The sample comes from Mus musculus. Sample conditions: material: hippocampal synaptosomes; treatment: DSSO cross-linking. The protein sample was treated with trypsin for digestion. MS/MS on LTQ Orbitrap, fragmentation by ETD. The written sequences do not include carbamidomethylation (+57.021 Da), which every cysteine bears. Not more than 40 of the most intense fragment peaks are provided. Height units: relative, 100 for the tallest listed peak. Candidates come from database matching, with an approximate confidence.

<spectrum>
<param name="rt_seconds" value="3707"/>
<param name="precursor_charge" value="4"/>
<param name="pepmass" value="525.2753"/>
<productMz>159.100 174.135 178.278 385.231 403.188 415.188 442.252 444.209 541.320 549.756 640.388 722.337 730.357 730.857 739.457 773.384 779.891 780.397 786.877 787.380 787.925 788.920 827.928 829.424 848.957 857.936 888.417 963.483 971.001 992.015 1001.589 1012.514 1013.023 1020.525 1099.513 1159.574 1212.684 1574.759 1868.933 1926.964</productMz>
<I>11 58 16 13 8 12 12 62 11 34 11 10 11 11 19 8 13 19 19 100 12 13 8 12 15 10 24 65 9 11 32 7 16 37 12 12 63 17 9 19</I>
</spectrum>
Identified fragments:
z1: 159.100
z3: 403.188
z7^2: 444.209
z9^2: 549.756
z12^2: 730.357
z13^2: 779.891
z14^2: 829.424
z15^2: 857.936
z17^2: 963.483
c1: 174.135
c3: 385.231
c4: 442.252
c5: 541.320
c6: 640.388
c7: 739.457
c9: 1001.589
c11: 1212.684
c15^2: 848.957
c17^2: 971.001
z7+1: 888.417
z9+1: 1099.513
z17+1: 1926.964
z12^2 isotope: 730.857
z13^2 isotope: 780.397
Likeliest peptide: RNPGVVVYVNPRPCAM[Oxidation]PR - 0.99
Error: -0.2 ppm
Intensity explained: 64%
Backbone bonds with an ion: 10 of 17
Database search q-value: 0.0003
Protein: Large ribosomal subunit protein mL43 (Mrpl43, Q99N89)
Residues: 57-74
Protein's organism: Mus musculus
Observed mass: 2097.072 Da